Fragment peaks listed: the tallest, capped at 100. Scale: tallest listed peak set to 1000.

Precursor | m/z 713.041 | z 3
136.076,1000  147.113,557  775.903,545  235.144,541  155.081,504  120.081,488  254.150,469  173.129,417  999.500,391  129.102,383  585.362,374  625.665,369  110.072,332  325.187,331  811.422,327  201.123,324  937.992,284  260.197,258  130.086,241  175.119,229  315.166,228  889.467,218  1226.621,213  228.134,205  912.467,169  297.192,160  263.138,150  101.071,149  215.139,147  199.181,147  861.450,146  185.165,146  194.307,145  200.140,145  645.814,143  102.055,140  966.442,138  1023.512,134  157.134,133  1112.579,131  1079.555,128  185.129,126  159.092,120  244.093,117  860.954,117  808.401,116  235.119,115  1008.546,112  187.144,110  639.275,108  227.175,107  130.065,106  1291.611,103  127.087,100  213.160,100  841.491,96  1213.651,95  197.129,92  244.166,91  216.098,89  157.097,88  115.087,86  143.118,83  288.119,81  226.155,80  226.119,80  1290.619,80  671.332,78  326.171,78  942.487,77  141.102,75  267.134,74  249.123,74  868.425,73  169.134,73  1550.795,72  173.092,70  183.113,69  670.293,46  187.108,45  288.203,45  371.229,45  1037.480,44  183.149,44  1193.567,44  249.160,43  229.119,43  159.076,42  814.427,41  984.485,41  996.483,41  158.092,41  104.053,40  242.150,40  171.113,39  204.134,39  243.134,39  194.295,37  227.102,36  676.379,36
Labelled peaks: 147.11: y1+; 260.20: y2+; 585.36: y5+; 814.43: y7+; 942.49: y8+; 1079.56: y9+; 1226.62: y10+; 1550.80: y13+; 775.90: y13++; 811.42: y14++; 860.95: y15++; 889.47: y16++; 937.99: y17++; 625.67: y17+++; 263.14: b2+; 129.10: y1-H2O+; 130.09: y1-NH3+; 371.23: y3-H2O+; 235.14: a2+; 228.13: internal GVA; 254.15: internal VPG; 325.19: internal PIN; 326.17: internal PVE; 101.07: imm(Q); 102.06: imm(E); 110.07: imm(H); 120.08: imm(F); 136.08: imm(Y); 861.45: y15++ iso1
Peptide matches: {"YVPGVAPINFHQNDPVEIK": "almost certain"}
Mods: none; Formula: C99H149N25O28; Theoretical neutral mass: 2136.1004 Da; Intensity explained: 52%; Bond coverage: 12 of 18; Protein match: Transmembrane 9 superfamily member 4 (TM9SF4, Q92544); Protein positions: 25-43; Organism: Homo sapiens; Residues whose order the peaks leave open: Y1-V2, P7-N9, N13-D14, P15-E17

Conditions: Source organism: Homo sapiens. Sample details: material: saliva; clinical group: healthy; fraction: 8. Fragmentation was carried out by HCD.